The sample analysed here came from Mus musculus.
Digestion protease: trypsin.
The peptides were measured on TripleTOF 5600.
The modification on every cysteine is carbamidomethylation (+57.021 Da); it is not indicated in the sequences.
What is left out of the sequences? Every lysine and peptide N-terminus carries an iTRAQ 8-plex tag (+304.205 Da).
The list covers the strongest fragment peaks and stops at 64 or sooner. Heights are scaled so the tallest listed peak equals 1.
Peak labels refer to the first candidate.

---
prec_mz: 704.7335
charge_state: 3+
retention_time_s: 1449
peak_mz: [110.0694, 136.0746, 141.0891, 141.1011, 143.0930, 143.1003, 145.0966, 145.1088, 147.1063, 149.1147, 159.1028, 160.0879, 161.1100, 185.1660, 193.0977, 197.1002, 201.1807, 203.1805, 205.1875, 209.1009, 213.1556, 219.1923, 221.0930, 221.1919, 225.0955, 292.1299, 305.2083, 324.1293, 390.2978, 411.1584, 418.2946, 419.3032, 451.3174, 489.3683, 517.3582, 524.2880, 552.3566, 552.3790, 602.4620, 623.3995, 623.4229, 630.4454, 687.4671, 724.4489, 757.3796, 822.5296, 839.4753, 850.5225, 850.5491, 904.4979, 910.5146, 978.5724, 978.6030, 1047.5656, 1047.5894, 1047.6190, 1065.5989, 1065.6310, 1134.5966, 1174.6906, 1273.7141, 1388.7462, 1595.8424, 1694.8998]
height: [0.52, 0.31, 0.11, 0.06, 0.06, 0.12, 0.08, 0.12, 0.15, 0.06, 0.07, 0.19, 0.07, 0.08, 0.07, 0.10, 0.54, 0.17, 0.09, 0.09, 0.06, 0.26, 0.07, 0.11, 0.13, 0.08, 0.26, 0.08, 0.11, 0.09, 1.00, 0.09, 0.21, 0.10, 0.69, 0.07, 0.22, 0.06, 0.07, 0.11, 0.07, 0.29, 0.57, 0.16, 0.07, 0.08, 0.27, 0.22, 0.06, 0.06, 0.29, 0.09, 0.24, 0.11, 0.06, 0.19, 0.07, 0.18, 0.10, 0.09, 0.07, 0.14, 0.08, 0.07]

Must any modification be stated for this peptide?
Nope.

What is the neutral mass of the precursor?
2111.179 Da, which is the difference m/z − 1.00728 multiplied by 3.

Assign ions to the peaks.
451.3174	y1 +K
552.3566	y2 +T
623.3995	y3 +A
724.4489	y4 +T
839.4753	y5 +D
910.5146	y6 +A
1047.5656	y7 +H
524.2880	y7^2
1134.5966	y8 +S
1595.8424	y12
1694.8998	y13 +V
418.2946	b1 +I
517.3582	b2 +V
630.4454	b3 +I
687.4671	b4 +G
850.5225	b5 +Y
978.6030	b6 +Q
1065.6310	b7 +S
1273.7141	b9 +HA
1388.7462	b10 +D
1047.6190	b7-H2O
390.2978	a1
489.3683	a2
602.4620	a3
822.5296	a5
193.0977	int(GY-CO)
197.1002	int(SH-CO)
209.1009	int(HA)
221.0930	int(GY)
225.0955	int(SH)
292.1299	int(YQ)
324.1293	int(HAD)
411.1584	int(SHAD)
110.0694	H immonium
136.0746	Y immonium

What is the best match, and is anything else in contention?
1. IVIGYQSHADTATK - secure, 99%

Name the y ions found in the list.
y1, y2, y3, y4, y5, y6, y7, y8, y12 and y13.

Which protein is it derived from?
Eukaryotic translation initiation factor 4E (Eif4e, P63073), residues 193 to 206.

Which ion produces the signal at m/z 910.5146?
m/z 910.5146 = y6; the last 6 residues (ADTATK), charge 1+.

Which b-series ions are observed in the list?
b1, b2, b3, b4, b5, b6, b7, b9 and b10.